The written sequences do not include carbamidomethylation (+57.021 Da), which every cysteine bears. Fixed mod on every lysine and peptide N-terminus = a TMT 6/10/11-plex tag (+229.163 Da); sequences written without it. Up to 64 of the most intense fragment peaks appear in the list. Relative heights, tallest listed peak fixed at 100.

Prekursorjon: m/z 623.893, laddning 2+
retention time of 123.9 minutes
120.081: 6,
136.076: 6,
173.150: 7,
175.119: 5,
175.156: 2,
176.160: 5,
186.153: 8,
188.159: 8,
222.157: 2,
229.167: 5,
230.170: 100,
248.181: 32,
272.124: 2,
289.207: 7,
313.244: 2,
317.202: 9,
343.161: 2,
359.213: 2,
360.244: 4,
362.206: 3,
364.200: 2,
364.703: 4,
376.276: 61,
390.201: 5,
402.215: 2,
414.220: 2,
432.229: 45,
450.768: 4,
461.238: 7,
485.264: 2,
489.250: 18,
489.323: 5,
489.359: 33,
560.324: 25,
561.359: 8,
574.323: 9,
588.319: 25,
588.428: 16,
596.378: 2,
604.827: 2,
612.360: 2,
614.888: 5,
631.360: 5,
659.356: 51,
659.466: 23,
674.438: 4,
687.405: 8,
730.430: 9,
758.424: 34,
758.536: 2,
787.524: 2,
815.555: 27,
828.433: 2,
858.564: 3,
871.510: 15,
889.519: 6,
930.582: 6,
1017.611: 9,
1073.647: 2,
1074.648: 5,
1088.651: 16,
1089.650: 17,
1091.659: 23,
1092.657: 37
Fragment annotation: 376.276 y1, 489.359 y2, 588.428 y3, 659.466 y4, 758.536 y5, 815.555 y6, 930.582 y7, 317.202 b1, 432.229 b2, 489.250 b3, 588.319 b4, 659.356 b5, 758.424 b6, 871.510 b7, 414.220 b2-H2O, 289.207 a1, 560.324 a4, 631.360 a5, 730.430 a6, 614.888 prec-H2O(2+), 272.124 int(DGV), 343.161 int(DGVA), 230.170 tag ion
Candidate sequences:
  SDGVAVLK (99%)
Modified residues: only the fixed ones
Intensity explained: 65%
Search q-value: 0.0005
Peptide ends: one end was not made by the enzyme
Order taken from the database: none

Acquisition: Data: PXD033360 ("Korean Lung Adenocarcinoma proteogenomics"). The sample originates from Homo sapiens. Sample details: material: lung tissue; clinical group: never-smoker lung adenocarcinoma without EGFR or ALK alteration; extract: tryptic peptides, high-pH reversed-phase fraction, global proteome; fraction: 21. Enzyme: trypsin. The instrument was Q Exactive, and the fragmentation method was HCD.